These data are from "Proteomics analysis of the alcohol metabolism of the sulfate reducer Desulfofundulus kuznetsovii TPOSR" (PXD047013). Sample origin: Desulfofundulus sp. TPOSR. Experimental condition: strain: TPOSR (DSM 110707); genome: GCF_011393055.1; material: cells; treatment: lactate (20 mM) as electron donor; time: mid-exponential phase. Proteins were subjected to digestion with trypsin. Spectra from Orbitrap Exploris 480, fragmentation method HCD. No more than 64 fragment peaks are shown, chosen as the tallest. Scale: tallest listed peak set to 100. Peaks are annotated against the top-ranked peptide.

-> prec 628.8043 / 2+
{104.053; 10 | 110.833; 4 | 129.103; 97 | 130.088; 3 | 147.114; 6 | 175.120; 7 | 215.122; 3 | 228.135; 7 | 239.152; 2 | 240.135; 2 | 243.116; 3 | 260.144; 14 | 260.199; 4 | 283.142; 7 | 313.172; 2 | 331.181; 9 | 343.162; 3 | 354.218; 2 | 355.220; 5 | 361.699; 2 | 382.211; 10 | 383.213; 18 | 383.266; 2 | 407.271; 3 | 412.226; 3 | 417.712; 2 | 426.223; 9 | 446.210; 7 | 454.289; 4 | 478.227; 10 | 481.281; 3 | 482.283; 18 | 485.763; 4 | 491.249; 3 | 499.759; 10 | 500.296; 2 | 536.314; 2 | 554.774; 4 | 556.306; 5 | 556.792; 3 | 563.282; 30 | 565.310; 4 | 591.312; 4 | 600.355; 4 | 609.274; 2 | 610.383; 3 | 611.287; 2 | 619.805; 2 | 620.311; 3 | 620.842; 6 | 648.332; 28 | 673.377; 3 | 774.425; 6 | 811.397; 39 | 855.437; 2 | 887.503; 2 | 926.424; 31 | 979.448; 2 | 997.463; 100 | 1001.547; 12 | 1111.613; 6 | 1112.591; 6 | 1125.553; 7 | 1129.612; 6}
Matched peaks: {"175.12": "y1", "478.23": "y4", "591.31": "y5", "648.33": "y6", "811.40": "y7", "926.42": "y8", "997.46": "y9", "1125.55": "y10", "563.28": "y10 2+", "260.14": "b2", "331.18": "b3", "446.21": "b4", "609.27": "b5", "979.45": "y9-H2O", "554.77": "y10-NH3 2+", "243.12": "b2-NH3", "313.17": "b3-H2O", "104.05": "Imm-M"}
Rank 1: MKADYGLSSER
Match probability: 99%
Elemental formula: C52H85N15O19S | Error: +5.9 ppm | Bond coverage: 8 of 10 | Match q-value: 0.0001 | Protein: Homing endonuclease LAGLIDADG domain-containing protein (SAMN02745219_00802, A0A1M6D2X2) | Protein positions: 99-109 | Observed mass: 1255.594 Da | Order taken from the database: S8-E10